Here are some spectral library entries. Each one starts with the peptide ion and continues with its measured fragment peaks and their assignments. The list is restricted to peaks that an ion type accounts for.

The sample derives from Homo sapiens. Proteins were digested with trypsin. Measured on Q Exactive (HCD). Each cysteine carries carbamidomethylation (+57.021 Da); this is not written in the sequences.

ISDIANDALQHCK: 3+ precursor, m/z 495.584
(110.073 100)[immonium H]  (129.104 99)[y1-H2O]  (201.126 93)[b2]  (173.130 69)[a2]
(147.114 50)[y1]  (316.156 42)[b3]  (1056.503 41)[y9]  (444.204 40)[y3]
(572.270 39)[y4]  (985.459 39)[y8]  (685.353 35)[y5]  (307.146 32)[y2]
(756.391 30)[y6]  (528.754 29)[y9^2]  (130.087 27)[y1-NH3]  (229.122 26)[internal DI]
(871.418 24)[y7]  (203.068 18)[internal SD]  (186.090 18)[internal AN]  (301.119 17)[internal AND]
(183.115 17)[b2-H2O]
Estimated confidence: 99%

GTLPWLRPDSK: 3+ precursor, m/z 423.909
(499.781 100)[y8^2]  (129.104 74)[y1-H2O]  (234.148 69)[y2]  (147.115 56)[y1]
(765.412 48)[internal PWLRPD]  (901.497 39)[y7]  (715.420 37)[y6]  (131.084 30)[a2]
(130.088 26)[y1-NH3]  (159.079 21)[b2]  (254.154 19)[b3-H2O]  (451.258 15)[y7^2]
Estimated confidence: 99%

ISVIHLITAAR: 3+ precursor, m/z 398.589
(86.097 100)[immonium L/I]  (391.244 15)[y7^2]  (110.072 14)[immonium H]  (644.418 14)[y6]
(175.122 10)[y1]  (531.327 8)[y5]  (251.154 7)[internal IH]  (187.109 7)[internal SV]
(540.836 6)[y10^2]  (159.114 5)[internal SV-CO]  (781.492 4)[y7]  (447.788 4)[y8^2]
(201.124 4)[b2]  (418.243 4)[y4]  (223.156 4)[internal IH-CO]  (173.131 3)[a2]
(300.199 3)[b3]
Estimated confidence: 99%

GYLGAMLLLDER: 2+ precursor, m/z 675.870
(1017.555 100)[y9]  (136.077 59)[immonium Y]  (193.099 55)[a2]  (304.165 50)[y2]
(889.497 47)[y7]  (221.095 45)[b2]  (175.121 42)[y1]  (104.054 35)[immonium M]
Estimated confidence: 99%